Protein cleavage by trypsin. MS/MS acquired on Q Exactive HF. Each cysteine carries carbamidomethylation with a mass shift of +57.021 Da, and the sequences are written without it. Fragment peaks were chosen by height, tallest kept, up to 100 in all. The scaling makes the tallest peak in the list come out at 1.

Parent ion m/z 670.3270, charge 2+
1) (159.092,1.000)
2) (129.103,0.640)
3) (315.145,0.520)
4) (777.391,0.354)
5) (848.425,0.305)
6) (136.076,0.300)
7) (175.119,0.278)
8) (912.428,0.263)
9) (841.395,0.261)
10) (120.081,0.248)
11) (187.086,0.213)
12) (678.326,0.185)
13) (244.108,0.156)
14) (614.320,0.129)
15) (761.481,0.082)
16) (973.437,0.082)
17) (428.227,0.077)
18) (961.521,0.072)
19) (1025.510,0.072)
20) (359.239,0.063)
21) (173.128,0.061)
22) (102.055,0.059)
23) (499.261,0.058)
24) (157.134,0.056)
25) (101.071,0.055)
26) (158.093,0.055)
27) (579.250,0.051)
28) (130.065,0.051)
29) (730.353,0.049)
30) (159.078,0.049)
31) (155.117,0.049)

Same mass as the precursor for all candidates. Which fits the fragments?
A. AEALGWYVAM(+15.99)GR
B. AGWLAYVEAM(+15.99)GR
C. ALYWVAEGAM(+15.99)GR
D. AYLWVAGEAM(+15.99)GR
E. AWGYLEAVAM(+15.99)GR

Choice B (AGWLAYVEAM(+15.99)GR). Matched b and y ion counts: 1 for A, 9 for B, 1 for C, 2 for D and 3 for E.

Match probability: 99%
Fragment ions: 175.119 y1, 579.250 y5, 678.326 y6, 841.395 y7, 912.428 y8, 1025.510 y9, 315.145 b3, 428.227 b4, 499.261 b5, 158.093 y1-NH3, 777.391 y7-CH4SO, 848.425 y8-CH4SO, 101.071 a2, 244.108 int(GW), 102.055 Imm-E, 136.076 Imm-Y, 159.092 Imm-W